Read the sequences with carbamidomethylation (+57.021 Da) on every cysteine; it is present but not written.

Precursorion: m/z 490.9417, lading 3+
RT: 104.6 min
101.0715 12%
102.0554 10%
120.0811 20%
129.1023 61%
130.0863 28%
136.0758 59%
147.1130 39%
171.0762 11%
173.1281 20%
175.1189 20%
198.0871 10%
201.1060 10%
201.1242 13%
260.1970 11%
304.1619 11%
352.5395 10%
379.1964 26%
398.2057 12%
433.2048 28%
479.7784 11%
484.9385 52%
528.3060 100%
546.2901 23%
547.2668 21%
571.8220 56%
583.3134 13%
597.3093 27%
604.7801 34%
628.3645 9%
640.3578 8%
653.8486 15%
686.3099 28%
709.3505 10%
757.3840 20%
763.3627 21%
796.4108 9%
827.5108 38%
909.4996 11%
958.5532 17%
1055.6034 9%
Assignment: QSLSPMSQRPVLK
Posterior probability: 0.99
Lower-ranked matches: nothing close
Mods: none | Precursor error: +0.6 ppm | Intensity explained: 57% | From protein: Protein diaphanous homolog 3 (DIAPH3, Q9NSV4) | Organism: Homo sapiens | Measured neutral mass: 1469.803 Da | Order taken from the database: Q1-S2, S7-V11
Peak identities:
101.0715 12% = a1
102.0554 10% = ?
120.0811 20% = ?
129.1023 61% = y1-H2O
130.0863 28% = y1-NH3
136.0758 59% = ?
147.1130 39% = y1
171.0762 11% = ?
173.1281 20% = int SL-CO
175.1189 20% = ?
198.0871 10% = b2-H2O
201.1060 10% = ?
201.1242 13% = int SL
260.1970 11% = y2
304.1619 11% = ?
352.5395 10% = ?
379.1964 26% = ?
398.2057 12% = b4-H2O
433.2048 28% = ?
479.7784 11% = y8++
484.9385 52% = p-H2O+++
528.3060 100% = y9++
546.2901 23% = ?
547.2668 21% = ?
571.8220 56% = y10++
583.3134 13% = ?
597.3093 27% = b11-H2O++
604.7801 34% = ?
628.3645 9% = y11++
640.3578 8% = ?
653.8486 15% = b12-H2O++
686.3099 28% = ?
709.3505 10% = ?
757.3840 20% = ?
763.3627 21% = ?
796.4108 9% = ?
827.5108 38% = y7
909.4996 11% = ?
958.5532 17% = y8
1055.6034 9% = y9

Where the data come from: The sample was obtained from Homo sapiens. Sample conditions: strain: HCC1143; material: cells; extract: HLA class I bound peptides (immunoprecipitation); method: Q Exactive. For these spectra the fragmentation method was HCD.